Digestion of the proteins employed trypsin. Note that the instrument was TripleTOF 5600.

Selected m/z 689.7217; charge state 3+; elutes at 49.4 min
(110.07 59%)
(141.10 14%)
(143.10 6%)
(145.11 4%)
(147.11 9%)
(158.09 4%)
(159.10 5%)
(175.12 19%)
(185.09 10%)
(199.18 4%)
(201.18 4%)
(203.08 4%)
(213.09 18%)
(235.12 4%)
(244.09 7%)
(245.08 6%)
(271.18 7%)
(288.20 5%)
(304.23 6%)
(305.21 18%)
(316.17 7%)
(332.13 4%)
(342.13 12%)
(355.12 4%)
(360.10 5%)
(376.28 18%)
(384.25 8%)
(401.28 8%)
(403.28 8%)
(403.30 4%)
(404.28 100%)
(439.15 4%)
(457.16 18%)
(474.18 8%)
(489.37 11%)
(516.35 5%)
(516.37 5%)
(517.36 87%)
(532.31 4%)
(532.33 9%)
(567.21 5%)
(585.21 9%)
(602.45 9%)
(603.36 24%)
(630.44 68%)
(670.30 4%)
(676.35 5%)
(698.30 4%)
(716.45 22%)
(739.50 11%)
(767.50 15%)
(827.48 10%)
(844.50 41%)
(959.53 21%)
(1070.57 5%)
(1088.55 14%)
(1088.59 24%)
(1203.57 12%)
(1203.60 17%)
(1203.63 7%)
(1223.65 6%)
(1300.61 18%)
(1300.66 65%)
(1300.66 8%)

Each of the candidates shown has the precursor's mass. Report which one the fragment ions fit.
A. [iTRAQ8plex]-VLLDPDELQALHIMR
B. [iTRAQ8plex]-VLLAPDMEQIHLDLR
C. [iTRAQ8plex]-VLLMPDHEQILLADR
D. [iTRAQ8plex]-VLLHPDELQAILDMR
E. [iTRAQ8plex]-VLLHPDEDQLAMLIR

Answer: E, [iTRAQ8plex]-VLLHPDEDQLAMLIR. Matched b and y ions: 4 for A, 5 for B, 4 for C, 10 for D and 18 for E.

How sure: 0.99
Peaks accounted for: immonium H at 110.07, y1-NH3 at 158.09, y1 at 175.12, int. PD-CO at 185.09, int. AM at 203.08, int. PD at 213.09, int. HP at 235.12, int. DQ at 244.09, int. DE at 245.08, y2-NH3 at 271.18, y2 at 288.20, tag ion at 305.21, int. LAM at 316.17, int. PDE at 342.13, int. DED at 360.10, a1 at 376.28, b4(2+) at 384.25, y3 at 401.28, b1 at 404.28, int. PDED at 457.16, a2 at 489.37, b2 at 517.36, y4 at 532.33, int. PDEDQ at 585.21, a3 at 602.45, y5 at 603.36, b3 at 630.44, b9(2+) at 676.35, int. PDEDQL at 698.30, y6 at 716.45, a4 at 739.50, b4 at 767.50, y7-NH3 at 827.48, y7 at 844.50, y8 at 959.53, y9-H2O at 1070.57, y9 at 1088.59, y10 at 1203.60, b8 at 1223.65, y11 at 1300.66